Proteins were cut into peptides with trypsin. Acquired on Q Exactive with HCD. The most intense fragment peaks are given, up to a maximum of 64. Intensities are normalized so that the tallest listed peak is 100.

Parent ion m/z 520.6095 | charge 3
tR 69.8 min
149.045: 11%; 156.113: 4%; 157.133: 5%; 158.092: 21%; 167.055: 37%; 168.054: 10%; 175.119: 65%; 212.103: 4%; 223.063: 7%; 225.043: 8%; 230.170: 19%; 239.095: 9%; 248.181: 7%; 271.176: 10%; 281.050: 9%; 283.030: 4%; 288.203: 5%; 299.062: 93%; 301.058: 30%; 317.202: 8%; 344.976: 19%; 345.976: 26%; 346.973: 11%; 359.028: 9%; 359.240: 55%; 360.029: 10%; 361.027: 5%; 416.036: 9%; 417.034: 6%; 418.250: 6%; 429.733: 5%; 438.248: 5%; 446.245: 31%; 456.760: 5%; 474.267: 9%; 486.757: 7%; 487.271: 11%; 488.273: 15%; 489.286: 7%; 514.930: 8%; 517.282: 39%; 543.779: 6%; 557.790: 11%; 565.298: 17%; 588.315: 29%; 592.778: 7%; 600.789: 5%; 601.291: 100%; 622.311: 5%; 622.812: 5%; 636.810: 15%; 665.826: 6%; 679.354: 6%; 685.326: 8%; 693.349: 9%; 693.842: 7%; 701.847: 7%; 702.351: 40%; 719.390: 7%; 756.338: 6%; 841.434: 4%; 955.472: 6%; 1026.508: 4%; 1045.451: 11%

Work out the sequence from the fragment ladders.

Precursor record: m/z 520.6095 | charge 3+ | neutral mass 1558.807 Da.

Beginning at water plus a proton (19.018), read the y ions from the C-terminus:
y1 175.119: +156.101 = R
y2 288.203: +113.084 = L/I
y3 359.240: +71.037 = A
y4 474.267: +115.027 = D
From the final y ion to the whole peptide (MH+): 1085.55 = a gap that this step does not resolve

b series, read from the N-terminus, starting from a proton (1.007):
b1 317.202: +316.195 = S with the terminal +229.16
b2 446.245: +129.043 = E
b3 517.282: +71.037 = A
b4 588.315: +71.033 = A

b 588.315 plus y 474.267 differs from the neutral mass plus two protons by 498.24 = a gap that this step does not resolve

Combined: (+229.16)-SEAA<gap 498.24>DALR. These steps give only the mass of each gap. I and L are not distinguished.

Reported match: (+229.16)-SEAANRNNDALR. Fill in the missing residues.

498.24 Da is NRNN, whose residues add up to 498.230.
The whole peptide comes to 1558.801 Da, against 1558.807 measured.

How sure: confident, 99%
Assigned peaks:
y1 +R 175.12
y2 +L 288.20
y3 +A 359.24
y4 +D 474.27
y10++ 557.79
y11++ +E 622.31
b1 +(+229.16)-S 317.20
b2 +E 446.25
b3 +A 517.28
b4 +A 588.32
b6++ +NR 429.73
b7++ +N 486.76
b8++ +N 543.78
b9++ +D 601.29
b10++ +A 636.81
b11++ +L 693.35
y1-NH3 158.09
y2-NH3 271.18
y9-NH3 1026.51
b6-NH3 841.43
b7-NH3 955.47
b9-NH3++ 592.78
a2 418.25
a3 489.29
precursor-NH3+++ 514.93
cleaved tag 230.17
y11++ 13C 622.81